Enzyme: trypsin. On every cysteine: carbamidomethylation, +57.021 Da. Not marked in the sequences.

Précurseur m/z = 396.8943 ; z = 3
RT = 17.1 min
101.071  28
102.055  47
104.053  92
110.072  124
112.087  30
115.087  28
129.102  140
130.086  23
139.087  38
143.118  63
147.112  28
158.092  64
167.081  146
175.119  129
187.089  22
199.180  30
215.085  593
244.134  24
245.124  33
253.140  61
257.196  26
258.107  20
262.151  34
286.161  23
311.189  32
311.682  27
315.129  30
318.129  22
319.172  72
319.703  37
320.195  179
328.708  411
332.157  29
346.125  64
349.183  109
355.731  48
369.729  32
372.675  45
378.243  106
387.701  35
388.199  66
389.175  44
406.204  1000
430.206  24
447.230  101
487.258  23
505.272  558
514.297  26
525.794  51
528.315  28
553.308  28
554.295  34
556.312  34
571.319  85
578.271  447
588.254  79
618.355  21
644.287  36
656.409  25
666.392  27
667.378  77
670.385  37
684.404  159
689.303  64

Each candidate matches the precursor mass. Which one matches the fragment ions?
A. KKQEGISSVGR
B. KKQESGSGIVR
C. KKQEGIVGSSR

Option C, KKQEGIVGSSR.

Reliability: almost certain
Labelled peaks: 101.071 is immonium Q, 102.055 is immonium E, 112.087 is immonium R-NH3, 129.102 is b2^2, 158.092 is y1-NH3, 175.119 is y1, 244.134 is y5-H2O^2, 245.124 is y2-NH3, 253.140 is y5^2, 257.196 is b2, 258.107 is int. QE, 262.151 is y2, 286.161 is b5^2, 315.129 is int. QEG, 332.157 is y3-NH3, 349.183 is y3, 389.175 is y4-NH3, 406.204 is y4, 487.258 is y5-H2O, 505.272 is y5, 514.297 is b4, 553.308 is b5-H2O, 554.295 is b5-NH3, 571.319 is b5, 618.355 is y6, 656.409 is a6, 666.392 is b6-H2O, 667.378 is b6-NH3, 684.404 is b6